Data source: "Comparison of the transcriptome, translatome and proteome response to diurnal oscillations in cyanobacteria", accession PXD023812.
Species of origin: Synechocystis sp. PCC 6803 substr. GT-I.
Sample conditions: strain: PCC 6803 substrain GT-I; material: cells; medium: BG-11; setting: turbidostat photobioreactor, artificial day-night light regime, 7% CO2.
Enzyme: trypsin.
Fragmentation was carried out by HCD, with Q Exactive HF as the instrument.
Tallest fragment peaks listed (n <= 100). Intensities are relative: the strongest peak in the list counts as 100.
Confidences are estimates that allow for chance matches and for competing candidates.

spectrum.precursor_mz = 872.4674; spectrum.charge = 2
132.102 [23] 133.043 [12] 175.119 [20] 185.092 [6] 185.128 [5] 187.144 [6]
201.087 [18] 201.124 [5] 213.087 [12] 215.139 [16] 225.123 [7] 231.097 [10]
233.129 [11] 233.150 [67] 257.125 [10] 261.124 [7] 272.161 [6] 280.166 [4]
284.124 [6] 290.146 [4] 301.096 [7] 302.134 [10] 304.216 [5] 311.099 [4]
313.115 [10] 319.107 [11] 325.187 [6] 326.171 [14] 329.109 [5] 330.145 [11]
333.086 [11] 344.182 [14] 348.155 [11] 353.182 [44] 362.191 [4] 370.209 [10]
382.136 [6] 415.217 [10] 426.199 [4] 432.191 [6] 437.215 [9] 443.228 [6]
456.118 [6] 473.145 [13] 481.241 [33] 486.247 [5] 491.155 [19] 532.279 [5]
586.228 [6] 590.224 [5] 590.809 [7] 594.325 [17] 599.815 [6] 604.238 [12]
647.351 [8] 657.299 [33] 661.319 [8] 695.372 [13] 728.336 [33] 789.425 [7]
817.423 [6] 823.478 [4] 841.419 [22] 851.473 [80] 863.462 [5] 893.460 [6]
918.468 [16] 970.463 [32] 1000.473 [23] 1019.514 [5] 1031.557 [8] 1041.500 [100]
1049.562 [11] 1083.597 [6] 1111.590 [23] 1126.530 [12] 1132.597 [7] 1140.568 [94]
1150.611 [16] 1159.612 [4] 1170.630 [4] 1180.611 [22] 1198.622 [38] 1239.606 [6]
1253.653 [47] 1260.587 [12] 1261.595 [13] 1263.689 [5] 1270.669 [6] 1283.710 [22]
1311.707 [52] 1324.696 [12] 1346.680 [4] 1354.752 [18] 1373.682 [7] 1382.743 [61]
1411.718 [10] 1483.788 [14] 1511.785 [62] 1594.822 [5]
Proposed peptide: [Gln->pyro-Glu]-QLQQLTRPYSLAETL (0.99)
Molecular formula: C78H126N20O25
Theoretical neutral mass: 1742.9203 Da
Mass error: -0.0 ppm
Explained intensity: 55%
Protein match: Bifunctional arginine dihydrolase/ornithine cyclodeaminase ArgZ (argZ, P74535)
Position in protein: 691-705
Taxon: Synechocystis sp.
Precursor neutral mass: 1742.920 Da
Order taken from the database: Q1-L2, P8-Y9
Fragment ions: 132.102 [y1]; 233.150 [y2]; 362.191 [y3]; 893.460 [y8]; 1049.562 [y9]; 1150.611 [y10]; 1263.689 [y11]; 225.123 [b2]; 353.182 [b3]; 481.241 [b4]; 594.325 [b5]; 695.372 [b6]; 851.473 [b7]; 1111.590 [b9]; 1198.622 [b10]; 599.815 [b10 2+]; 1311.707 [b11]; 1382.743 [b12]; 1511.785 [b13]; 215.139 [y2-H2O]; 344.182 [y3-H2O]; 415.217 [y4-H2O]; 1031.557 [y9-H2O]; 1132.597 [y10-H2O]; 1180.611 [b10-H2O]; 590.809 [b10-H2O 2+]; 647.351 [b11-H2O 2+]; 1594.822 [b14-H2O]; 325.187 [a3]; 823.478 [a7]; 1083.597 [a9]; 1170.630 [a10]; 1283.710 [a11]; 1354.752 [a12]; 1483.788 [a13]; 863.462 [precursor-H2O 2+]; 185.128 [internal LA]; 201.087 [internal AE]; 201.124 [internal SL]; 213.087 [internal ET-H2O]; 231.097 [internal ET]; 233.129 [internal PY-CO]; 257.125 [internal QQ]; 261.124 [internal PY]; 272.161 [internal SLA]; 284.124 [internal AET-H2O]; 302.134 [internal AET]; 330.145 [internal PYS-H2O]; 348.155 [internal PYS]; 370.209 [internal LQQ]; 532.279 [internal PYSLA]; 661.319 [internal PYSLAE]
Probably co-isolated: GDC[Carbamidomethyl]SAIVAEIAGYFDR, charge 2, m/z 872.40; its peaks: 175.119 [y1]; 290.146 [y2]; 333.086 [b3]; 437.215 [y3]; 491.155 [b5]; 604.238 [b6]; 657.299 [y5]; 728.336 [y6]; 841.419 [y7]; 970.463 [y8]; 1041.500 [y9]; 1140.568 [y10]; 1253.653 [y11]; 1324.696 [y12]; 1411.718 [y13]